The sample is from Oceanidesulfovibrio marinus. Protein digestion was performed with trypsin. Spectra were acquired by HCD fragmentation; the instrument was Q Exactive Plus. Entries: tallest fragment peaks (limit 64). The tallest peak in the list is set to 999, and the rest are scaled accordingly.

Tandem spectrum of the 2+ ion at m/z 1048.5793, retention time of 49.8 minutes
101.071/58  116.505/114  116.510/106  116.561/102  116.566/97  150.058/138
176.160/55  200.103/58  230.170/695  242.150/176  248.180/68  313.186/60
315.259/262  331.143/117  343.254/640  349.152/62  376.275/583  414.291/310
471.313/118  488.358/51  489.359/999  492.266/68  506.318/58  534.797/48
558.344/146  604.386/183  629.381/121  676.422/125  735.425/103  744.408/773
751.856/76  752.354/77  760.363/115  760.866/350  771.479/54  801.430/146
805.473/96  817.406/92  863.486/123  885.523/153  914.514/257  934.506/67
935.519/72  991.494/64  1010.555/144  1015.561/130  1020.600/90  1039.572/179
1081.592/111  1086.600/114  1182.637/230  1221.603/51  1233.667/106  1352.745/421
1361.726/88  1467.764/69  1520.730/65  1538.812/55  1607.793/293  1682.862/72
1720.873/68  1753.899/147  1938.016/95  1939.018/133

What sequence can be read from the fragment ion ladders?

The precursor m/z of 1048.5793 at charge 2+ translates to a neutral mass of 2095.144 Da.

y-ion ladder, read starting at the C-terminus, from H2O plus a proton (19.018):
y1 376.275: +357.257 = K(+229.16)
y2 489.359: +113.084 = L/I
y3 604.386: +115.027 = D
y4 735.425: +131.039 = M
y5 863.486: +128.061 = Q
y6 1010.555: +147.069 = F
y7 1081.592: +71.037 = A
y8 1182.637: +101.045 = T
y10 1352.745: +170.108 = a gap that may be A + V, or G + L/I (this step gives no order)
y11 1467.764: +115.019 = D
y12 1538.812: +71.048 = A
y14 1682.862: +144.050 = a gap that may be G + S (this step gives no order)
y15 1753.899: +71.037 = A
What remains between the final y ion and the whole peptide (MH+)? 342.25 = L/I with the terminal +229.16

The b ions, taken from the N-terminus, build up from a proton (1.007):
b1 343.254: +342.247 = L/I with the terminal +229.16
b2 414.291: +71.037 = A
b3 471.313: +57.022 = G
b4 558.344: +87.031 = S
b5 629.381: +71.037 = A
b6 744.408: +115.027 = D
b7 801.430: +57.022 = G
b8 914.514: +113.084 = L/I
b9 1015.561: +101.047 = T
b10 1086.600: +71.039 = A
b11 1233.667: +147.067 = F
b12 1361.726: +128.059 = Q
b14 1607.793: +246.067 = a gap that may be D + M (this step gives no order)
b15 1720.873: +113.080 = L/I
How far from the last b ion to MH+ minus water? 357.27 = K(+229.16)

The matched sequence, [TMT6plex]-IAGSADGITAFQMDIK[TMT6plex], has a theoretical mass of 2095.139 Da. The masses do not tell L from I, so that choice is not read from the ladders.

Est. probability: 0.99
Identified fragments: [(101.071, "Q immonium"), (230.170, "whole tag"), (315.259, "a1"), (343.254, "b1"), (376.275, "y1"), (414.291, "b2"), (471.313, "b3"), (489.359, "y2"), (558.344, "b4"), (604.386, "y3"), (629.381, "b5"), (735.425, "y4"), (744.408, "b6"), (801.430, "b7"), (863.486, "y5"), (914.514, "b8"), (1010.555, "y6"), (1015.561, "b9"), (1039.572, "precursor-H2O++"), (1081.592, "y7"), (1086.600, "b10"), (1182.637, "y8"), (1233.667, "b11"), (1352.745, "y10"), (1361.726, "b12"), (1467.764, "y11"), (1538.812, "y12"), (1607.793, "b14"), (1682.862, "y14"), (1720.873, "b15"), (1753.899, "y15")]